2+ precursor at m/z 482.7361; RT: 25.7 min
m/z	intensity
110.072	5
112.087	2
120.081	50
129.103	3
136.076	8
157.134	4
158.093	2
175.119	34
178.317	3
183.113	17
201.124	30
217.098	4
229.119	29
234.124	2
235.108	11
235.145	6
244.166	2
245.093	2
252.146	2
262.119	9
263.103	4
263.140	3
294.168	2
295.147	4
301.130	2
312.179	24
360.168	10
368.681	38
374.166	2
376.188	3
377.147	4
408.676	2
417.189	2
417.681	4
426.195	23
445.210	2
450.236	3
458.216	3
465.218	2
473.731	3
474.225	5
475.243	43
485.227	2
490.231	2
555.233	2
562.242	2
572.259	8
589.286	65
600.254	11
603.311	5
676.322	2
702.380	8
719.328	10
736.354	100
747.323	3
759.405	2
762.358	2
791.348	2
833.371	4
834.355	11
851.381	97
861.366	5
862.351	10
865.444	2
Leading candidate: LDFNYHR (0.99)
Modifications: none
Calculated monoisotopic mass: 963.4563 Da
Precursor mass error: +1.4 ppm
Explained intensity: 85%
Cleavages seen: 6 of 6
From protein: Carboxypeptidase M (CPM, P14384)
Protein's organism: Homo sapiens
Measured neutral mass: 963.458 Da
Labelled peaks:
736.354  y(5)
851.381  y(6)
589.286  y(4)
120.081  imm. F
475.243  y(3)
368.681  y(5) 2+
175.119  y(1)
201.124  a(2)
229.119  b(2)
312.179  y(2)
426.195  y(6) 2+
235.108  internal DF-CO
834.355  y(6)-NH3
360.168  y(5)-NH3 2+
719.328  y(5)-NH3
262.119  internal FN
572.259  y(4)-NH3
136.076  imm. Y
110.072  imm. H
474.225  precursor-NH3 2+
417.681  y(6)-NH3 2+
295.147  y(4) 2+
263.103  internal DF
377.147  internal DFN
833.371  y(6)-H2O
458.216  y(3)-NH3
376.188  b(3)
473.731  precursor-H2O 2+
417.189  y(6)-H2O 2+
294.168  y(2)-H2O
301.130  internal YH
234.124  internal FN-CO
490.231  b(4)
112.087  imm. R-NH3
158.093  y(1)-NH3
562.242  internal FNYH

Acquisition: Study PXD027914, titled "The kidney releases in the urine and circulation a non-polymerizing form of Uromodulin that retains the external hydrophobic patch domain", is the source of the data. The sample is from Homo sapiens. Sample details: method: Orbitrap Fusion Lumos, trypsin digest, EThcD. The peptides result from digestion with trypsin. MS/MS fragmentation: HCD.